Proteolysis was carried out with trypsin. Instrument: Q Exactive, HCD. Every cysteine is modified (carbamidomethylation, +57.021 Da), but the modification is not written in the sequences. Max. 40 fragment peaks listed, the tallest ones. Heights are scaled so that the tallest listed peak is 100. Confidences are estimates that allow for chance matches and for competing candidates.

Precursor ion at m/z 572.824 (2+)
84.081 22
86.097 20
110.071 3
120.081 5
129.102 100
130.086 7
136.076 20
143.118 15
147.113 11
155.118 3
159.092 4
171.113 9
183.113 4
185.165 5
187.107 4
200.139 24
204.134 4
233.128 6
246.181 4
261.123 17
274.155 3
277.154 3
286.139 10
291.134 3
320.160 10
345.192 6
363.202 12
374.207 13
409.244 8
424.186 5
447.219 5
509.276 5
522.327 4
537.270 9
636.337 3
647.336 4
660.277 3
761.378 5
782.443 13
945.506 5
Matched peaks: 147.113 (y1); 246.181 (y2); 409.244 (y3); 522.327 (y4); 782.443 (y6); 945.506 (y7); 200.139 (b2); 363.202 (b3); 129.102 (y1-H2O); 130.086 (y1-NH3); 183.113 (b2-NH3); 345.192 (b3-H2O); 374.207 (int PYI); 424.186 (int YPY); 537.270 (int YPYI); 636.337 (int PYIYV); 84.081 (immonium K-NH3); 86.097 (immonium L/I); 136.076 (immonium Y)
Top candidate: AKYPYIYVK - near certain, 99%
Intensity explained: 70%; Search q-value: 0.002; Residues whose order the peaks leave open: A1-K2, P4-Y5